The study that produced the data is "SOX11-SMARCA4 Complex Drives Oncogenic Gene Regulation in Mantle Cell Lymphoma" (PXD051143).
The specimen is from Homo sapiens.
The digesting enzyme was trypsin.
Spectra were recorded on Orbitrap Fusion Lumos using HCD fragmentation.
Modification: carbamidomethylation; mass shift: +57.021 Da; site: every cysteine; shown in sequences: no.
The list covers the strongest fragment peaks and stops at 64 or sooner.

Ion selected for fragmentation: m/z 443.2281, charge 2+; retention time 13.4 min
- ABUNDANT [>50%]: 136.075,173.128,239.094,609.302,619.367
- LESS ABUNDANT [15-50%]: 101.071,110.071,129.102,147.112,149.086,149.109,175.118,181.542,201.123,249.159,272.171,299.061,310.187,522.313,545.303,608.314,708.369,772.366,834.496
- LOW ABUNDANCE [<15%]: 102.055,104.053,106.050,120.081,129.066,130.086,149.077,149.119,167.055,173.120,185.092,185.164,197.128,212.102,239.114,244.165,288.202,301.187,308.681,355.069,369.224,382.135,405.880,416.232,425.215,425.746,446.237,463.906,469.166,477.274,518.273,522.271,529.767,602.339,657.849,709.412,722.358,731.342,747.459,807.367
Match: IYSM(ox)SLR
Confidence in the match: leaning
Lower-ranked matches: LYSTM(ox)VR [doubtful]
The evidence is split between these peptides.
Annotated peaks for the first candidate:
mz,ion
104.05,imm(M)
136.08,imm(Y)
175.12,y1
249.16,a2
288.20,y2
522.27,y4
545.30,y5-CH4SO
609.30,y5
708.37,y6-CH4SO
772.37,y6
Likely interfering peptide: SLQQVDEHSKPPHLR, 4+, precursor 443.49. Ions: b2 201.12, y4 522.31, y5 619.37, y6 747.46, y7 834.50